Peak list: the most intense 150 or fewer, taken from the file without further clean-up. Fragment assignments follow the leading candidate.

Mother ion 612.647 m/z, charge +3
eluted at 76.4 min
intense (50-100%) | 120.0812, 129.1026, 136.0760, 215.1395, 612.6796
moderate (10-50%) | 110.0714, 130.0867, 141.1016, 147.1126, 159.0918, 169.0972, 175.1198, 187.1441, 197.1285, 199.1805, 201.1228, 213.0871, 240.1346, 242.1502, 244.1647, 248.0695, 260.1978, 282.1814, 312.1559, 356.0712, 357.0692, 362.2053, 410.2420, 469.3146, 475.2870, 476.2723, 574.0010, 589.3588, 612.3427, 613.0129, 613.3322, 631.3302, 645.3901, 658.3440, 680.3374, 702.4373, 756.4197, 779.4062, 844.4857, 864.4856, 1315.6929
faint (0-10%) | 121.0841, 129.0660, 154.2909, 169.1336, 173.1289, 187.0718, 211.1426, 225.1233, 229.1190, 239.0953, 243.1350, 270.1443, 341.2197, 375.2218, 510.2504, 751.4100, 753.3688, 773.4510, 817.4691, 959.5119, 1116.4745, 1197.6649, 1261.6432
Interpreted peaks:
| m/z | ion |
|---|---|
| 147.1126 | y1+ |
| 260.1978 | y2+ |
| 375.2218 | y3+ |
| 476.2723 | y4+ |
| 589.3588 | y5+ |
| 702.4373 | y6+ |
| 817.4691 | y7+ |
| 243.1350 | b2+ |
| 129.1026 | y1-H2O+ |
| 130.0867 | y1-NH3+ |
| 225.1233 | b2-H2O+ |
| 1116.4745 | b9-H2O+ |
| 215.1395 | a2+ |
| 362.2053 | a3+ |
| 120.0812 | F immonium |
| 121.0841 | F immonium isotope |
Top hit: ELFEKEQDDLLTDLK (0.99)
PTMs: none
Elemental formula: C81H130N18O30
Order not fixed by the main ion series: E1-L2, F3-D8

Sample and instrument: The material is from Solanum lycopersicum. Experimental condition: strain: Micro-Tom; material: stamens from 10 mm floral buds. The digesting enzyme was trypsin. Instrument used: Q Exactive.